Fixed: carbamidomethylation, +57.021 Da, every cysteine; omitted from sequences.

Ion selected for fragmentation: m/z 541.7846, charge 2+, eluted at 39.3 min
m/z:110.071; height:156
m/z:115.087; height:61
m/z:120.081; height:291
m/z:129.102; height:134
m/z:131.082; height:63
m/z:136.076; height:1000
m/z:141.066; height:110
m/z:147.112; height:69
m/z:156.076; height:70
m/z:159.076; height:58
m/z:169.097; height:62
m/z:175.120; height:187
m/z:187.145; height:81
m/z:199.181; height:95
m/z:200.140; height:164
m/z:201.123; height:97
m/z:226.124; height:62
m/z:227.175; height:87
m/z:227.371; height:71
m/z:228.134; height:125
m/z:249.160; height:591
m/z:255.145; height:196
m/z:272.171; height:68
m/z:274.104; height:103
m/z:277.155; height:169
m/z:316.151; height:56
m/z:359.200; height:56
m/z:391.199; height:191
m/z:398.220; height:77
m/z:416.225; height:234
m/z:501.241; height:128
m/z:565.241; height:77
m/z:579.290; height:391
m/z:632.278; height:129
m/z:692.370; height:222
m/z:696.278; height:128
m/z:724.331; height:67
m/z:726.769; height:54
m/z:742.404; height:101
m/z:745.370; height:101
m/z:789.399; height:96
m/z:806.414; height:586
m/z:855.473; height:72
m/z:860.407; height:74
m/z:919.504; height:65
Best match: YLNLYGSPR [likely, 70%]; or YINLYGSPR [long shot, 30%]
The I/L forms fit the peaks equally well.
Observed mass: 1081.555 Da
Marked peaks for the leading candidate:
136.08: imm Y
249.16: a2
806.41: y7
579.29: y5
416.23: y4
692.37: y6
255.15: y2-NH3
391.20: b3
175.12: y1
277.16: b2
200.14: int(LN-CO)
228.13: int(LN)
789.40: y7-NH3
398.22: y4-H2O
272.17: y2
919.50: y8
359.20: y3

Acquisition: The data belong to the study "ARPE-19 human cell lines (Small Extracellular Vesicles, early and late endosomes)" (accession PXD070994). The origin of the sample is Homo sapiens. Experimental condition: strain: ARPE-19; material: small extracellular vesicles. The digest was prepared with trypsin. Spectra from Q Exactive HF.